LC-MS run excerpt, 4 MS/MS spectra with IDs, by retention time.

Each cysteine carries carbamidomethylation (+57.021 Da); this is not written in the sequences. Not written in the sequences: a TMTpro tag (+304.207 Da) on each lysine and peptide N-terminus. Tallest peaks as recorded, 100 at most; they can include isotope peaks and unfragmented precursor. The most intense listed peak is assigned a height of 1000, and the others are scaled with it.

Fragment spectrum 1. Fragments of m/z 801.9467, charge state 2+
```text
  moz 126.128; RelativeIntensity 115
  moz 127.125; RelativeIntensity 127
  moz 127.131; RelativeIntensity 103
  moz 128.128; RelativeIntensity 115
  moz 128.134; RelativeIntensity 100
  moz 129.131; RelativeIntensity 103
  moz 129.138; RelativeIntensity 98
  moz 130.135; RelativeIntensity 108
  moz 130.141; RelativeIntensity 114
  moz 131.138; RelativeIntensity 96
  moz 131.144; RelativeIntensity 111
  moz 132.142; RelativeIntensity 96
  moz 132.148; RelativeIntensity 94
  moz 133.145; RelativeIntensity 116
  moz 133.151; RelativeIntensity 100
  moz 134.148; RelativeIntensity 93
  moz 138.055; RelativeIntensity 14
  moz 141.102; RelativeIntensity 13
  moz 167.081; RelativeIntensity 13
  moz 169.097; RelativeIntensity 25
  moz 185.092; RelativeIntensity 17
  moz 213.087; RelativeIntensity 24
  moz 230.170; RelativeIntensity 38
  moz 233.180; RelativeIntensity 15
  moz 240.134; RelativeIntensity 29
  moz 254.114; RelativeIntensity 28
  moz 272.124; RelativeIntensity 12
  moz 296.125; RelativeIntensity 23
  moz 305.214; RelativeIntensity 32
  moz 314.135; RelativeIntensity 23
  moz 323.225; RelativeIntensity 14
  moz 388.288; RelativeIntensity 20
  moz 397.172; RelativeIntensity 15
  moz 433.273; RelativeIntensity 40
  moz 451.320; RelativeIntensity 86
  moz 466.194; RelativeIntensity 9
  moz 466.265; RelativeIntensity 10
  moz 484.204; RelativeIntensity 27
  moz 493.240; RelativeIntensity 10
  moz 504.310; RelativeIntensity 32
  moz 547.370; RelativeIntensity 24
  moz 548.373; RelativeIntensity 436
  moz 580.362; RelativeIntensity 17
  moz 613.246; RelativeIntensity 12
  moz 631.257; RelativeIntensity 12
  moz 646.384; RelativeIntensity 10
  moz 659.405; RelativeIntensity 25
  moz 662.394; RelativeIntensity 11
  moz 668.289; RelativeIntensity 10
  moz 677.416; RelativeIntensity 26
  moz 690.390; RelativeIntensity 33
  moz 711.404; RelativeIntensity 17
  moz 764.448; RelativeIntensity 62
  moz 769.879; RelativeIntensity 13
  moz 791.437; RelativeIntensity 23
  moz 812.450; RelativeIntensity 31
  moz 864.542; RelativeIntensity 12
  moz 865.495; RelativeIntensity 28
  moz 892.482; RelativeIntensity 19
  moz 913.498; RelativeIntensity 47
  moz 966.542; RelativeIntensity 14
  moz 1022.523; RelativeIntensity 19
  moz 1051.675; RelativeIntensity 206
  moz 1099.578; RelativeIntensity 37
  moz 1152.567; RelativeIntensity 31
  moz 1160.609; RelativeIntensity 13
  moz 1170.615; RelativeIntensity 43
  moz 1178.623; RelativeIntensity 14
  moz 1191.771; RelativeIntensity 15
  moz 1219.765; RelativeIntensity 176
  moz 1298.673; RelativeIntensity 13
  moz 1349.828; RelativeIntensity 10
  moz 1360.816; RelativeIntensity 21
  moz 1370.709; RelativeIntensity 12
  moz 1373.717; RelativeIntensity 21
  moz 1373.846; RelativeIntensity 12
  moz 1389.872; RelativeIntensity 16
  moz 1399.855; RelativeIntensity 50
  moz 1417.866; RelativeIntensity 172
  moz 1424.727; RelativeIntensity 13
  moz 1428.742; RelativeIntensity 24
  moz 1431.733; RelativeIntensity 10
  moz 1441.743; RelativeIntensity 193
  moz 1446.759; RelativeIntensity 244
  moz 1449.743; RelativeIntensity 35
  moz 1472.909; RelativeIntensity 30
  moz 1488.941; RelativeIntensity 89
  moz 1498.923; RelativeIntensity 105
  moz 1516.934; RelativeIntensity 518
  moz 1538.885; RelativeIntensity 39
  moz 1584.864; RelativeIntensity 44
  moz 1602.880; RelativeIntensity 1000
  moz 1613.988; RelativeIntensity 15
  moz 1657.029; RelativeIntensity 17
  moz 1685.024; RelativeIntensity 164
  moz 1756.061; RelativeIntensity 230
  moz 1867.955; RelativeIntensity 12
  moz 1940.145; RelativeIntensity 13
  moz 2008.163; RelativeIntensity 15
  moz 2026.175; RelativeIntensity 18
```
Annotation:
y_1: 451.320
y_2: 580.362
y_3: 711.404
y_4: 812.450
y_5: 913.498
y_6: 1099.578
y_7: 1170.615
b_1: 433.273
b_2: 504.310
b_3: 690.390
b_4: 791.437
b_5: 892.482
b_7: 1152.567
a_3: 662.394
precursor: 1602.880
whole tag: 305.214
reporter ion: 126.128
reporter ion: 127.125
reporter ion: 127.131
reporter ion: 128.128
reporter ion: 128.134
reporter ion: 129.131
reporter ion: 129.138
reporter ion: 130.135
reporter ion: 130.141
reporter ion: 131.138
reporter ion: 131.144
reporter ion: 132.142
reporter ion: 132.148
reporter ion: 133.145
reporter ion: 133.151
reporter ion: 134.148
Ranked matches:
#1 QAWTTMEK	0.90
Mods: only the fixed ones

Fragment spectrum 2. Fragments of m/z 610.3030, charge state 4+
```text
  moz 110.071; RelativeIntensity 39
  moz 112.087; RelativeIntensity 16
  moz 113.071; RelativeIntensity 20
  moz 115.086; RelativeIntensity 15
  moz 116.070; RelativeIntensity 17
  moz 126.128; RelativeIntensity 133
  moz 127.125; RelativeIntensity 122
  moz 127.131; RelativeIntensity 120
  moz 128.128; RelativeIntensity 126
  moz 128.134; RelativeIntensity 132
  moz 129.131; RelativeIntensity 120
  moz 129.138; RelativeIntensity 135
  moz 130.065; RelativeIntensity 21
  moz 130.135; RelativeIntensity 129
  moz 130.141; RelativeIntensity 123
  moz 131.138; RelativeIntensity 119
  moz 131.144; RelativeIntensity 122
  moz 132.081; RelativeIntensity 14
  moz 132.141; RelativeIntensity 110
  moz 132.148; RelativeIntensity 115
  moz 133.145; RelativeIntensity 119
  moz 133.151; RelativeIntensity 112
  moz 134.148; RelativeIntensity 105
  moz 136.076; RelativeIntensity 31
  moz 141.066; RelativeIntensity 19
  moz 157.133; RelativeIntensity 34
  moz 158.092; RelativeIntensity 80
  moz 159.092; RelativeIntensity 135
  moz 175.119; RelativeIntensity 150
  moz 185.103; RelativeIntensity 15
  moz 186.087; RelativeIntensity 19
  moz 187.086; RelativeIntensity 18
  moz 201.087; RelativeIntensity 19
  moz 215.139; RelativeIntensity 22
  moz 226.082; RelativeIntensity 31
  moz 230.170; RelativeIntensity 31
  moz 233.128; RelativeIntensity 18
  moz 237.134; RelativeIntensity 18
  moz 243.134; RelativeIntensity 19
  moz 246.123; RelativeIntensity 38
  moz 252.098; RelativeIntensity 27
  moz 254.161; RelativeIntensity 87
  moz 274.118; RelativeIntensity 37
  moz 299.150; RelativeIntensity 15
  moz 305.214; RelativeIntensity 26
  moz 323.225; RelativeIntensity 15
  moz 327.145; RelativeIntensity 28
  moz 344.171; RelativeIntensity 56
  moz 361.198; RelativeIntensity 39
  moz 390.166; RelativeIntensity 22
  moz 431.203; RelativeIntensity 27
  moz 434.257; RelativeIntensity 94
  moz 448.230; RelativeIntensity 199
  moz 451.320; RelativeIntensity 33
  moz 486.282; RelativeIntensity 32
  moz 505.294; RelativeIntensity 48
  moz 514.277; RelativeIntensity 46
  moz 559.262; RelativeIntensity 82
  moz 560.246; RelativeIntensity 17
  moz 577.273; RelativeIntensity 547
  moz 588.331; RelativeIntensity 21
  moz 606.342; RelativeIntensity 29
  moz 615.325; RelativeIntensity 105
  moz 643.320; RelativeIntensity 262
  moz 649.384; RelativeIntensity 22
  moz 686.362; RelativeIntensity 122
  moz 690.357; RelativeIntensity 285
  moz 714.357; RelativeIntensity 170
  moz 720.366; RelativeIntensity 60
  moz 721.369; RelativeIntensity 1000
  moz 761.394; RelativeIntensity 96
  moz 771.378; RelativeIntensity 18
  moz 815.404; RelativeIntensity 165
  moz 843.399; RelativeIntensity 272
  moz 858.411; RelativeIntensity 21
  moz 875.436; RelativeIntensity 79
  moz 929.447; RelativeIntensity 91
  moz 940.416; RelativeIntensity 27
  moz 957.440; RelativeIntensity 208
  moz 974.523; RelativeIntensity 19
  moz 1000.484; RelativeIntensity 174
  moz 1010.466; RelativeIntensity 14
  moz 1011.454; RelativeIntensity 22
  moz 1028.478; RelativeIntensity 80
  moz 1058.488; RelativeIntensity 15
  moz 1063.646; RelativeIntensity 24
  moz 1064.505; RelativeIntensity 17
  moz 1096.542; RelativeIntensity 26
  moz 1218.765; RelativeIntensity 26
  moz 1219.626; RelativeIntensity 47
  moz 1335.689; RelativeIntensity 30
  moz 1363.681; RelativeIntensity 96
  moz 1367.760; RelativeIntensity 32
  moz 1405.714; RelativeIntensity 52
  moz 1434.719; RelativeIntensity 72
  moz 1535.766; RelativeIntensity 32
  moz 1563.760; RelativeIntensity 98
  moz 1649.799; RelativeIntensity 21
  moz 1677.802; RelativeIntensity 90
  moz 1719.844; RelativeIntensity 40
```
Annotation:
y_1: 175.119
y_2: 361.198
y_3: 448.230
y_4: 577.273
y_5: 690.357
y_6: 761.394
y_7: 875.436
b_1: 434.257
b_2: 505.294
b_3: 606.342
b_4: 721.369
b_6: 974.523
b_9: 1363.681
b_10: 1434.719
b_11: 1563.760
b_12: 1677.802
y_1-NH3: 158.092
y_2-NH3: 344.171
y_3-NH3: 431.203
y_4-H2O: 559.262
y_4-NH3: 560.246
y_7-NH3: 858.411
y_9-NH3: 1058.488
b_3-H2O: 588.331
a_9: 1335.689
a_11: 1535.766
a_12: 1649.799
internal NA: 186.087
internal EA: 201.087
internal IE-CO: 215.139
internal IE: 243.134
internal SW-CO: 246.123
internal PR: 254.161
internal SW: 274.118
internal PYE: 390.166
internal PRPY: 514.277
internal PRPYE: 643.320
internal PRPYEA: 714.357
imm. R-NH3: 112.087
imm. Y: 136.076
imm. W: 159.092
whole tag: 305.214
reporter ion: 126.128
reporter ion: 127.125
reporter ion: 127.131
reporter ion: 128.128
reporter ion: 128.134
reporter ion: 129.131
reporter ion: 129.138
reporter ion: 130.135
reporter ion: 130.141
reporter ion: 131.138
reporter ion: 131.144
reporter ion: 132.141
reporter ion: 132.148
reporter ion: 133.145
reporter ion: 133.151
reporter ion: 134.148
Ranked matches:
#1 EATDPRPYEAENAIESWR	0.99
Mods: only the fixed ones | Protein match: F-actin-capping protein subunit alpha-2 (Capza2, Q3T1K5) | Protein's organism: Rattus norvegicus

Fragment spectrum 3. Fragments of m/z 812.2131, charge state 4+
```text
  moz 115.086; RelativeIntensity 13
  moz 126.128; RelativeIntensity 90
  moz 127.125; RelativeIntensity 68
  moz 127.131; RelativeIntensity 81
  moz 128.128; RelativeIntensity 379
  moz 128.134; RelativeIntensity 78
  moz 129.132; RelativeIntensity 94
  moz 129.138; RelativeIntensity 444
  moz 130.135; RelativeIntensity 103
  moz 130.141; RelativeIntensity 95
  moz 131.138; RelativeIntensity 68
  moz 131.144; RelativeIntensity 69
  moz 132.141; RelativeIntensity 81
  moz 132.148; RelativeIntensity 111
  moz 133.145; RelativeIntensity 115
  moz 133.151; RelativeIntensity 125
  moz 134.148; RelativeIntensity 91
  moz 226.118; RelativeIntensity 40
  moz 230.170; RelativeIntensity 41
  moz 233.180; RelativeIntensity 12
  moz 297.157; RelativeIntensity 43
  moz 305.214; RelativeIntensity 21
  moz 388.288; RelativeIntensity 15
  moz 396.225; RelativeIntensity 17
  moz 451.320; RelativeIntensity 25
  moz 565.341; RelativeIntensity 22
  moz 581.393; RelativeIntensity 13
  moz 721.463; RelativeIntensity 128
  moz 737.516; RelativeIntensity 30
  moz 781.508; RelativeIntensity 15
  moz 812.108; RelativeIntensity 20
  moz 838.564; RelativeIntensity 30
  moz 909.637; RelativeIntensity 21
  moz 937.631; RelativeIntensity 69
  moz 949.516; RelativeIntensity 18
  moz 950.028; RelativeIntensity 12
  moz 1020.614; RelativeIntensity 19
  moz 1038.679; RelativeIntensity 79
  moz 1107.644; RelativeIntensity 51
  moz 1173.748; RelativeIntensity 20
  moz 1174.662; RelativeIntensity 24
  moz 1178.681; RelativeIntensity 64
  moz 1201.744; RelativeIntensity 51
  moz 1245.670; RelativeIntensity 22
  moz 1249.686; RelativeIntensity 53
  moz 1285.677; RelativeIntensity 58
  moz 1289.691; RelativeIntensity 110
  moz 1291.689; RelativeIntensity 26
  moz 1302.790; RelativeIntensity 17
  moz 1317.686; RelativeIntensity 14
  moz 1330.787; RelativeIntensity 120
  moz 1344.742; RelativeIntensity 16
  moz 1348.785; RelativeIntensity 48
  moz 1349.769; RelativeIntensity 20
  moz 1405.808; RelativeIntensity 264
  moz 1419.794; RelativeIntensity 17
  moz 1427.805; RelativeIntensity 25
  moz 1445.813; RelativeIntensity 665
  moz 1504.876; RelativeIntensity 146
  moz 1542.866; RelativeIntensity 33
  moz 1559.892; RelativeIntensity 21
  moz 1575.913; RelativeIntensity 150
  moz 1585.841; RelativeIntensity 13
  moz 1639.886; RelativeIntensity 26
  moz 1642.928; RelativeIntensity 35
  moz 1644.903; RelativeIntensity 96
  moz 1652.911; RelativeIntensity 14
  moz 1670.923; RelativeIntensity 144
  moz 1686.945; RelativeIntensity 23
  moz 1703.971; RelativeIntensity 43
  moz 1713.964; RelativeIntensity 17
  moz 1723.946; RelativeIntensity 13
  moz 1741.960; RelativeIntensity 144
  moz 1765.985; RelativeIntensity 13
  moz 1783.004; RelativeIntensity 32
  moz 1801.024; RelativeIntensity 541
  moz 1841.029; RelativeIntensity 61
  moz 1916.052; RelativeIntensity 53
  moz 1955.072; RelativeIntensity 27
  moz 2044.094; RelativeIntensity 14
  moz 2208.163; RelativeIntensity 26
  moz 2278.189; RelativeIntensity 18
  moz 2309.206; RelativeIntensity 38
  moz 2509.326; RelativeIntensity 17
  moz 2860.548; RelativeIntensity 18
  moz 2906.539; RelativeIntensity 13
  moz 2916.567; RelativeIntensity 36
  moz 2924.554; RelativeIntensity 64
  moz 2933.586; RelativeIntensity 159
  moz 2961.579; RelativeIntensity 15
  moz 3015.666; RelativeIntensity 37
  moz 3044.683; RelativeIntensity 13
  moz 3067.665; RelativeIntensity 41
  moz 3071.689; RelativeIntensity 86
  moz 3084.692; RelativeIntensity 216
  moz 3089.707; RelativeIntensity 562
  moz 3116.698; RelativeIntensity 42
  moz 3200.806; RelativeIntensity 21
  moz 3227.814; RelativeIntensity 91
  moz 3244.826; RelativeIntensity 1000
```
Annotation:
y_1: 451.320
y_3: 721.463
y_6: 1020.614
y_7: 1107.644
y_8: 1178.681
y_10: 1348.785
y_11: 1405.808
y_12: 1504.876
y_13: 1575.913
y_14: 1703.971
y_15: 1801.024
y_16: 1916.052
y_18: 2208.163
y_19: 2309.206
y_21: 2509.326
b_1: 737.516
b_2: 838.564
b_3: 937.631
b_4: 1038.679
b_5: 1201.744
b_6: 1330.787
b_7: 1445.813
b_8: 1542.866
b_9: 1670.923
b_10: 1741.960
b_11: 1841.029
b_13: 1955.072
y_14-NH3: 1686.945
y_15-H2O: 1783.004
b_7-H2O: 1427.805
b_9-H2O: 1652.911
b_10-H2O: 1723.946
a_3: 909.637
a_5: 1173.748
a_6: 1302.790
a_9: 1642.928
a_10: 1713.964
internal PQ: 226.118
internal PQA: 297.157
internal PQAV: 396.225
whole tag: 305.214
reporter ion: 126.128
reporter ion: 127.125
reporter ion: 127.131
reporter ion: 128.128
reporter ion: 128.134
reporter ion: 129.132
reporter ion: 129.138
reporter ion: 130.135
reporter ion: 130.141
reporter ion: 131.138
reporter ion: 131.144
reporter ion: 132.141
reporter ion: 132.148
reporter ion: 133.145
reporter ion: 133.151
reporter ion: 134.148
Ranked matches:
#1 KTVTYEDPQAVGGLASALDNRK	0.99
Mods: only the fixed ones

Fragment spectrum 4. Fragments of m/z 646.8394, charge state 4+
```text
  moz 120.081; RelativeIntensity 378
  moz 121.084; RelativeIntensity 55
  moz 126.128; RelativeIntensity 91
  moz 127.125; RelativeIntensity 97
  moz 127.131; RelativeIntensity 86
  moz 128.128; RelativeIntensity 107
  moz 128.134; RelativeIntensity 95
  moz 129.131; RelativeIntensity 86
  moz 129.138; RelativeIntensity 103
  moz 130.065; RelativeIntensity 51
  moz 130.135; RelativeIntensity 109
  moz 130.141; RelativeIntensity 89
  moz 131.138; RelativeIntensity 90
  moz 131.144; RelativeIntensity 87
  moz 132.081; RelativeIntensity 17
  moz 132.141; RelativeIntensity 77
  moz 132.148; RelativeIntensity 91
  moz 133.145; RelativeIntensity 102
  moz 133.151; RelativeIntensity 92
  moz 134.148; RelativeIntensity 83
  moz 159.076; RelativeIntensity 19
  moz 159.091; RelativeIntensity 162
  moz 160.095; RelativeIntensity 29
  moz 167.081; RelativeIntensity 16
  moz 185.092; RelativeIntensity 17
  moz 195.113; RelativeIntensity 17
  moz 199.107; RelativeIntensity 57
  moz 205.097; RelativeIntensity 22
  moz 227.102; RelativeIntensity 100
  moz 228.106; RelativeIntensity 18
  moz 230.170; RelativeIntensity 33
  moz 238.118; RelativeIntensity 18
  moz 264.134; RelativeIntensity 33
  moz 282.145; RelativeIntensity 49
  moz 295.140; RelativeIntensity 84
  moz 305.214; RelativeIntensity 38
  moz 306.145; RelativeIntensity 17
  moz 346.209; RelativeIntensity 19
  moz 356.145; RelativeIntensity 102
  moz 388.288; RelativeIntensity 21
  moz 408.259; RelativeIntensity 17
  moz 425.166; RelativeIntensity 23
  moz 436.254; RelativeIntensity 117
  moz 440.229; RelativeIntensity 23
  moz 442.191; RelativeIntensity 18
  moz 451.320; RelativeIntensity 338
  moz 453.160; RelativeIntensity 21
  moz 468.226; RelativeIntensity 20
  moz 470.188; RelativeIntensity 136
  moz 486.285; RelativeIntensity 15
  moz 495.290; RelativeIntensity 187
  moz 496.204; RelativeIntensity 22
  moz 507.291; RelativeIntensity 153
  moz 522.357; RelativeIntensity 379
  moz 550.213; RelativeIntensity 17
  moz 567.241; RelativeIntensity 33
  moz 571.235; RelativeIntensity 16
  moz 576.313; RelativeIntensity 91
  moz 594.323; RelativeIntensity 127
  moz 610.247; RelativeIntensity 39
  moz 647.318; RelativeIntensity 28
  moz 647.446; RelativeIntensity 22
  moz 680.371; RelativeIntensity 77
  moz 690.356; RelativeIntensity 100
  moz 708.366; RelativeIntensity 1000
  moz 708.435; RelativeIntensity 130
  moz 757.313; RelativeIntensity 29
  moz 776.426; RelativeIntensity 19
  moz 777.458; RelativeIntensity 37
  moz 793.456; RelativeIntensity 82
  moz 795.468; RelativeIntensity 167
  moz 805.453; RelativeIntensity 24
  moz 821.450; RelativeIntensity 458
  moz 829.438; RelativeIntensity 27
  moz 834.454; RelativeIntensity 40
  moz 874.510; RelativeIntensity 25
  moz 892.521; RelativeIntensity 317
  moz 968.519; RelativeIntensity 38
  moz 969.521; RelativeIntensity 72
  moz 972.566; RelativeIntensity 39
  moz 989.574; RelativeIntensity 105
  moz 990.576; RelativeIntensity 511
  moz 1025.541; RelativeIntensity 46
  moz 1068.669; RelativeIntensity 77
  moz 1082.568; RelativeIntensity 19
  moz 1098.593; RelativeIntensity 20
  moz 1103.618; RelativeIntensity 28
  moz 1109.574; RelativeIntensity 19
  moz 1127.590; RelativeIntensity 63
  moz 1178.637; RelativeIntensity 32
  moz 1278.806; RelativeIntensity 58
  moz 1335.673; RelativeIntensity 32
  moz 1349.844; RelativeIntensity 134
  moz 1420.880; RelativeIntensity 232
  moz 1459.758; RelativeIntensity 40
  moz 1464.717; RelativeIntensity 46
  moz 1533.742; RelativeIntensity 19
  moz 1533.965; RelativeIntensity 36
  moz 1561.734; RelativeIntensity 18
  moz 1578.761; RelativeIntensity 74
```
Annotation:
y_1: 451.320
y_2: 522.357
y_3: 708.435
y_4: 795.468
y_5: 892.521
y_6: 989.574
y_6++: 495.290
y_7: 1103.618
b_1: 436.254
b_2: 507.291
b_3: 594.323
b_4: 708.366
b_5: 821.450
b_6: 968.519
b_7: 1025.541
y_3-NH3++: 346.209
y_4-H2O: 777.458
y_5-H2O: 874.510
y_6-H2O++: 486.285
b_3-H2O: 576.313
b_4-H2O: 690.356
a_1: 408.259
a_4: 680.371
a_5: 793.456
internal AS: 159.076
internal PS-H2O: 167.081
internal PS: 185.092
internal PP: 195.113
internal TP: 199.107
internal FG: 205.097
internal PE: 227.102
internal PPS-H2O: 264.134
internal PPS: 282.145
internal FGT: 306.145
internal PEE: 356.145
internal PPSW: 468.226
internal PEEN: 470.188
internal PEENP: 567.241
imm. F: 120.081
imm. W: 159.091
whole tag: 305.214
reporter ion: 126.128
reporter ion: 127.125
reporter ion: 127.131
reporter ion: 128.128
reporter ion: 128.134
reporter ion: 129.131
reporter ion: 129.138
reporter ion: 130.135
reporter ion: 130.141
reporter ion: 131.138
reporter ion: 131.144
reporter ion: 132.141
reporter ion: 132.148
reporter ion: 133.145
reporter ion: 133.151
reporter ion: 134.148
imm. F isotope: 121.084
imm. W isotope: 160.095
internal PE isotope: 228.106
Ranked matches:
#1 MASNIFGTPEENPPSWAK	0.99
Mods: only the fixed ones | Protein match: Jupiter microtubule associated homolog 1 (Jpt1, Q6AXU6) | Protein's organism: Rattus norvegicus

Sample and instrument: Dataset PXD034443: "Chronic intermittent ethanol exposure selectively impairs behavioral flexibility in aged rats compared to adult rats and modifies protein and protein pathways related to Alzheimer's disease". Species sampled: Rattus norvegicus. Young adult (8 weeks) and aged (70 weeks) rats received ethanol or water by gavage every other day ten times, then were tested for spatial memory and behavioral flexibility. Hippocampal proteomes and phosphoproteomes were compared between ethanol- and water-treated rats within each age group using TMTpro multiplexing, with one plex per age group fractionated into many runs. Experimental condition: material: hippocampus; time: young adult (8 weeks old at start); tmt mix: ethanol gavage and water gavage rats; fraction: 8. The digestion used trypsin. For these measurements the instrument was Q Exactive HF.